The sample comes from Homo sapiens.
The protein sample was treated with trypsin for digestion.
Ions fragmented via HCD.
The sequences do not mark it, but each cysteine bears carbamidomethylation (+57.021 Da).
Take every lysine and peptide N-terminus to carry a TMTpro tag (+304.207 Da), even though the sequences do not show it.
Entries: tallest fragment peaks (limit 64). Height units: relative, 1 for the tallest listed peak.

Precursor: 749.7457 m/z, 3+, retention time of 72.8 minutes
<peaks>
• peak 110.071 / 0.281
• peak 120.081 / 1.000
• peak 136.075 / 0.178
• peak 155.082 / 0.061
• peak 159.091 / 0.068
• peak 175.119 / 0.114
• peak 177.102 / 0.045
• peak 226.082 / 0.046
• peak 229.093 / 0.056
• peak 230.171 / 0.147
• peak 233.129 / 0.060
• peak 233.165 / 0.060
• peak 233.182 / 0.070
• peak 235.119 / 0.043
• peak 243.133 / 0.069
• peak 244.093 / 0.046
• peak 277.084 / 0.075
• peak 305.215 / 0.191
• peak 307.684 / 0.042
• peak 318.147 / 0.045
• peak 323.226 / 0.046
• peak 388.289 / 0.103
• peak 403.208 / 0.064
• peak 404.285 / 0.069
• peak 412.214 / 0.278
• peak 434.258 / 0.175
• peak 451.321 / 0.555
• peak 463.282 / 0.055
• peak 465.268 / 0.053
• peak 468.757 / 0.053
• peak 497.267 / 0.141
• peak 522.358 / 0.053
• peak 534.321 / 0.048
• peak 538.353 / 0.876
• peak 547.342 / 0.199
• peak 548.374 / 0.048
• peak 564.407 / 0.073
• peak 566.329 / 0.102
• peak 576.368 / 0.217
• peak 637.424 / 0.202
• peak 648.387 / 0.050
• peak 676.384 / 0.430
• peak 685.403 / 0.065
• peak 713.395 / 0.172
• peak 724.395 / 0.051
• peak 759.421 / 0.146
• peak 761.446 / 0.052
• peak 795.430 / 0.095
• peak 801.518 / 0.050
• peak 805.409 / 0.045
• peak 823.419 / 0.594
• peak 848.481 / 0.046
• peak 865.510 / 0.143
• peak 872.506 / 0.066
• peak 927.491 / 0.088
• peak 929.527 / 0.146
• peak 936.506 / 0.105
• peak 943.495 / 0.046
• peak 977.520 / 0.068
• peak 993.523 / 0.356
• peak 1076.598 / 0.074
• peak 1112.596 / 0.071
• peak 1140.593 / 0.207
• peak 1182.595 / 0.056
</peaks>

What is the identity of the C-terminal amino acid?
Residue: lysine (K).

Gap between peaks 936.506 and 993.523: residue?
With a residue mass of 57.021, glycine (G) matches the gap of 57.017.

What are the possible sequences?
{"ELEM(ox)IGFIENNVSK": "almost certain, 99%"}

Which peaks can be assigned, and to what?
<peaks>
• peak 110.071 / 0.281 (?)
• peak 120.081 / 1.000 (immonium F)
• peak 136.075 / 0.178 (?)
• peak 155.082 / 0.061 (?)
• peak 159.091 / 0.068 (?)
• peak 175.119 / 0.114 (?)
• peak 177.102 / 0.045 (?)
• peak 226.082 / 0.046 (int(EN-H2O))
• peak 229.093 / 0.056 (int(NN))
• peak 230.171 / 0.147 (?)
• peak 233.129 / 0.060 (?)
• peak 233.165 / 0.060 (?)
• peak 233.182 / 0.070 (?)
• peak 235.119 / 0.043 (?)
• peak 243.133 / 0.069 (int(LE))
• peak 244.093 / 0.046 (int(EN))
• peak 277.084 / 0.075 (int(EM(ox)))
• peak 305.215 / 0.191 (whole tag)
• peak 307.684 / 0.042 (?)
• peak 318.147 / 0.045 (int(M(ox)IG))
• peak 323.226 / 0.046 (?)
• peak 388.289 / 0.103 (?)
• peak 403.208 / 0.064 (?)
• peak 404.285 / 0.069 (?)
• peak 412.214 / 0.278 (?)
• peak 434.258 / 0.175 (b(1))
• peak 451.321 / 0.555 (y(1))
• peak 463.282 / 0.055 (?)
• peak 465.268 / 0.053 (?)
• peak 468.757 / 0.053 (?)
• peak 497.267 / 0.141 (?)
• peak 522.358 / 0.053 (?)
• peak 534.321 / 0.048 (?)
• peak 538.353 / 0.876 (y(2))
• peak 547.342 / 0.199 (b(2))
• peak 548.374 / 0.048 (?)
• peak 564.407 / 0.073 (?)
• peak 566.329 / 0.102 (?)
• peak 576.368 / 0.217 (?)
• peak 637.424 / 0.202 (y(3))
• peak 648.387 / 0.050 (a(3))
• peak 676.384 / 0.430 (b(3))
• peak 685.403 / 0.065 (?)
• peak 713.395 / 0.172 (?)
• peak 724.395 / 0.051 (?)
• peak 759.421 / 0.146 (b(4)-CH4SO)
• peak 761.446 / 0.052 (?)
• peak 795.430 / 0.095 (a(4))
• peak 801.518 / 0.050 (?)
• peak 805.409 / 0.045 (b(4)-H2O)
• peak 823.419 / 0.594 (b(4))
• peak 848.481 / 0.046 (y(5)-NH3)
• peak 865.510 / 0.143 (y(5))
• peak 872.506 / 0.066 (b(5)-CH4SO)
• peak 927.491 / 0.088 (?)
• peak 929.527 / 0.146 (b(6)-CH4SO)
• peak 936.506 / 0.105 (b(5))
• peak 943.495 / 0.046 (?)
• peak 977.520 / 0.068 (y(6)-NH3)
• peak 993.523 / 0.356 (b(6))
• peak 1076.598 / 0.074 (b(7)-CH4SO)
• peak 1112.596 / 0.071 (a(7))
• peak 1140.593 / 0.207 (b(7))
• peak 1182.595 / 0.056 (?)
</peaks>

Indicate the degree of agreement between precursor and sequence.
The deviation from the calculated m/z of 749.7444 is +1.7 ppm.

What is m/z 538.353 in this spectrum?
Identity of m/z 538.353: y(2) - the last 2 residues (SK), charge 1+.

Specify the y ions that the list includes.
y1, y2, y3 and y5.

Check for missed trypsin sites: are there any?
None were missed.